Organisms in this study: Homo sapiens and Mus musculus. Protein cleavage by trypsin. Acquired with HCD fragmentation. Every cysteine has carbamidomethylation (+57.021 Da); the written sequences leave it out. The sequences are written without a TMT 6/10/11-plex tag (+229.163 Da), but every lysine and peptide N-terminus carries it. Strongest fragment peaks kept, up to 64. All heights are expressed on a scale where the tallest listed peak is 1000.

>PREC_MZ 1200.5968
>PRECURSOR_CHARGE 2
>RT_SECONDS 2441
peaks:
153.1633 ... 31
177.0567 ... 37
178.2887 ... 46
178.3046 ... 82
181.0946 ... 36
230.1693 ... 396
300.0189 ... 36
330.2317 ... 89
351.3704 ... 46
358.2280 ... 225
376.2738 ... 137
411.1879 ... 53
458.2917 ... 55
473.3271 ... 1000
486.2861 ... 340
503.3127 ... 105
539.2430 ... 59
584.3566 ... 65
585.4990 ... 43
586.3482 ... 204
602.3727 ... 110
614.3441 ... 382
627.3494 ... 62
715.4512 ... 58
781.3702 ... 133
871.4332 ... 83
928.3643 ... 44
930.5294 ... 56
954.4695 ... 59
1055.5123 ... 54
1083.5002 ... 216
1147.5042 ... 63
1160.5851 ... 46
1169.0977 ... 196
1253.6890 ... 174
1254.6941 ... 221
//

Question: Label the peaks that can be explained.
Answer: {"376.2738": "y1", "473.3271": "y2", "602.3727": "y3", "715.4512": "y4", "1253.6890": "y9", "627.3494": "y9 2+", "358.2280": "b1", "486.2861": "b2", "614.3441": "b3", "871.4332": "b5", "1147.5042": "b7", "584.3566": "y3-H2O", "954.4695": "b6-CH4SO", "1083.5002": "b7-CH4SO", "330.2317": "a1", "458.2917": "a2", "586.3482": "a3", "411.1879": "internal-PPES", "539.2430": "internal-PPESQ", "230.1693": "intact tag", "1254.6941": "y9 13C"}

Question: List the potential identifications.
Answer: QQQPCM[+15.9949]EPPESQLEPK (0.99)

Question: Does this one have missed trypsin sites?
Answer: Zero missed sites.

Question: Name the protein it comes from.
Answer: Zinc finger protein 512 (Znf512, Q69Z99, Mus musculus), residues 509 to 524 (not unique: other genes encoding it, 1).